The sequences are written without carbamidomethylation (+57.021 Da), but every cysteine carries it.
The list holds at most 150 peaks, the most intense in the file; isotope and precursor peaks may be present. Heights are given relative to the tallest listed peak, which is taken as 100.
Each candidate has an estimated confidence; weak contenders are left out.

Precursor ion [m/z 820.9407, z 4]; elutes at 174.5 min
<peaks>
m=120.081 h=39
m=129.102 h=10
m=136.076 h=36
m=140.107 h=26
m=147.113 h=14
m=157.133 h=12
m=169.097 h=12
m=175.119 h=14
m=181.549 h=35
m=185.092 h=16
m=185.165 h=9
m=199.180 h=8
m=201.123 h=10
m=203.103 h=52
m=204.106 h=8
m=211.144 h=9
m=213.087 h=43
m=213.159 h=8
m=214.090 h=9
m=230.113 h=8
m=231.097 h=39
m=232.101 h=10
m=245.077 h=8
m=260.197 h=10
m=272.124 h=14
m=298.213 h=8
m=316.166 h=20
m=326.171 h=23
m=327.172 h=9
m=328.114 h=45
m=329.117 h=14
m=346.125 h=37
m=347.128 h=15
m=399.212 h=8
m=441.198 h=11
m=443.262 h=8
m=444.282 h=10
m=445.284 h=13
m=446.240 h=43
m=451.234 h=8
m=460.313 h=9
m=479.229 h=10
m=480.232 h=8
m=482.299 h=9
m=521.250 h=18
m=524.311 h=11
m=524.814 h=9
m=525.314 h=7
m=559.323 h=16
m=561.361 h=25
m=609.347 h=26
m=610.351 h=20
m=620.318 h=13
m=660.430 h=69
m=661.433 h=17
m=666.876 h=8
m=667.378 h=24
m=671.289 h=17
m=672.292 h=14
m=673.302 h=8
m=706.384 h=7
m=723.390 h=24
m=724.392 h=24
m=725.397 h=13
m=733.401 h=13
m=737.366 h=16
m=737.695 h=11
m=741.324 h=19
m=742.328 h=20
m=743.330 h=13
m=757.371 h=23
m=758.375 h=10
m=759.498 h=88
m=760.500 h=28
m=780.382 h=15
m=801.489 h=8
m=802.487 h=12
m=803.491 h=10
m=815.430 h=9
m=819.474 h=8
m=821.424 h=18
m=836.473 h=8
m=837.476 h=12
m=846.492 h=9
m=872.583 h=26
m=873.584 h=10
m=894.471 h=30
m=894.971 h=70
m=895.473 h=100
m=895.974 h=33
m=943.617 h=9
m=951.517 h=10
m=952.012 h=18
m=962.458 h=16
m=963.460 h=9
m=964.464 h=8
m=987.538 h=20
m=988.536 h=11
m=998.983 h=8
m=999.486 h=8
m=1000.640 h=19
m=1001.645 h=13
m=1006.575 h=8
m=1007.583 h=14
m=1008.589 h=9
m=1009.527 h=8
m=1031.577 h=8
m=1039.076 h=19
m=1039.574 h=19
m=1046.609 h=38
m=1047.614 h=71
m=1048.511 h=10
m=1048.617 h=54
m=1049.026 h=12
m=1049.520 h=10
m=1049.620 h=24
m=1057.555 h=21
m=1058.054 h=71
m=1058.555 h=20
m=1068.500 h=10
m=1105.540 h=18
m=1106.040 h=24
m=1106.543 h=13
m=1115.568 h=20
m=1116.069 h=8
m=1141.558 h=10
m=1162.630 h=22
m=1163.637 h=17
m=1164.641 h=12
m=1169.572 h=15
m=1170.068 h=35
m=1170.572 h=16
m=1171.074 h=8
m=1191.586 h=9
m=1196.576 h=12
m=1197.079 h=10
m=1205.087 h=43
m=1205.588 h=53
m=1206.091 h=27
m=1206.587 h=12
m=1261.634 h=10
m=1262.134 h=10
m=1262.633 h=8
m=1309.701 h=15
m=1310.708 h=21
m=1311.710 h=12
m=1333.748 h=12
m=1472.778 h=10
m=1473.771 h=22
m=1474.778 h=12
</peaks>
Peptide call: FNK[+56.0262]LFLNEDDKPHNPMVNAGAIVVTSLIK
Match probability: 0.90
Modified residues: propionylation on K3
Elemental formula: C149H238N38O43S
Backbone bonds with an ion: 14 of 28
Precursor neutral mass: 3279.734 Da
Order not fixed by the main ion series: F1-K3, F5-M16, S26-L27
Fragment assignments: 147.113 (y1+ +K); 260.197 (y2+ +I); 460.313 (y4+ +SL); 561.361 (y5+ +T); 660.430 (y6+ +V); 759.498 (y7+ +V); 872.583 (y8+ +I); 943.617 (y9+ +A); 1000.640 (y10+ +G); 446.240 (b3+ +FNK[+56.0262]); 559.323 (b4+ +L); 998.983 (b16++); 1048.511 (b17++ +V); 1105.540 (b18++ +N); 737.366 (b18+++); 1169.572 (b20++ +AG); 1205.087 (b21++ +A); 1261.634 (b22++ +I); 129.102 (y1-H2O+); 1196.576 (b21-NH3++); 445.284 (internal K[+56.0262]LF); 120.081 (immonium F); 661.433 (y6+ M+1); 737.695 (b18+++ M+1); 760.500 (y7+ M+1); 873.584 (y8+ M+1); 999.486 (b16++ M+1); 1001.645 (y10+ M+1); 1106.040 (b18++ M+1); 1106.543 (b18++ M+2); 1170.068 (b20++ M+1); 1170.572 (b20++ M+2); 1171.074 (b20++ M+3); 1197.079 (b21-NH3++ M+1); 1205.588 (b21++ M+1); 1206.091 (b21++ M+2); 1206.587 (b21++ M+3); 1262.134 (b22++ M+1); 1262.633 (b22++ M+2)

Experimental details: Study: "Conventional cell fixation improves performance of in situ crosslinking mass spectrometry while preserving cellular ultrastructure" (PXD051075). Species in the dataset: Escherichia coli and Homo sapiens. Protein digestion was performed with trypsin. Data were collected with HCD fragmentation on Orbitrap Eclipse.